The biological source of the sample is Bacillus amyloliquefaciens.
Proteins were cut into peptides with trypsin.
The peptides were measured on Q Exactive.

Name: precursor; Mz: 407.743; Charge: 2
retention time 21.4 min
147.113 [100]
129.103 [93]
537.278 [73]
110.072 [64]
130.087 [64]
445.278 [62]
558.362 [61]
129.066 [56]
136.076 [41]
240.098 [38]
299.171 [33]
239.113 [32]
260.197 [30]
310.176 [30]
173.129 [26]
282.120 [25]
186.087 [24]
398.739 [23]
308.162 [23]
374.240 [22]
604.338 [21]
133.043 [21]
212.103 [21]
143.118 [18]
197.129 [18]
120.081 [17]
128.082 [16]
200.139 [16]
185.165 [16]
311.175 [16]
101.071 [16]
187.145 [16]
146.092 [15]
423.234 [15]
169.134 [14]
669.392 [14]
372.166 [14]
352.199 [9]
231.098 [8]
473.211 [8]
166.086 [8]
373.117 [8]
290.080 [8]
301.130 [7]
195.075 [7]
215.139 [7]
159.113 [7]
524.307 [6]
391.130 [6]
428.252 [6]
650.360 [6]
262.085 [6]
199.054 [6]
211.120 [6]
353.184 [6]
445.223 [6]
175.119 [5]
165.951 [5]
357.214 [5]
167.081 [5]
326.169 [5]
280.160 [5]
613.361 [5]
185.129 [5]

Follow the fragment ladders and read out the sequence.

The 2+ precursor ion, m/z 407.743, has neutral mass 813.471 Da.

From a start of water plus a proton (19.018), the y ions read from the C-terminal end:
y1 147.113: +128.095 = K
y2 260.197: +113.084 = L/I
y3 374.240: +114.043 = N
y4 445.278: +71.038 = A
y5 558.362: +113.084 = L/I
Beyond the last y ion, up to the whole peptide (MH+): 256.12 = maybe Q + Q

Reading, N- to C-terminus: {256.12}LANLK (unresolved stretches are given as masses). I and L are not distinguished.

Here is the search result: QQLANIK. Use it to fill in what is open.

256.12 = QQ (calculated 256.117)
Its calculated mass is 813.471 Da, and the precursor gives 813.471.

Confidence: very high
Peaks accounted for: a(1) = 101.07, y(1)-H2O = 129.10, y(1)-NH3 = 130.09, y(1) = 147.11, LA internal = 185.13, AN internal = 186.09, b(2)-H2O = 239.11, b(2)-NH3 = 240.10, y(2) = 260.20, LAN internal = 299.17, b(3)-H2O = 352.20, b(3)-NH3 = 353.18, y(3)-NH3 = 357.21, y(3) = 374.24, precursor-H2O++ = 398.74, b(4)-H2O = 423.23, y(4)-NH3 = 428.25, y(4) = 445.28, b(5)-H2O = 537.28, y(5) = 558.36, b(6)-H2O = 650.36, y(6)-NH3 = 669.39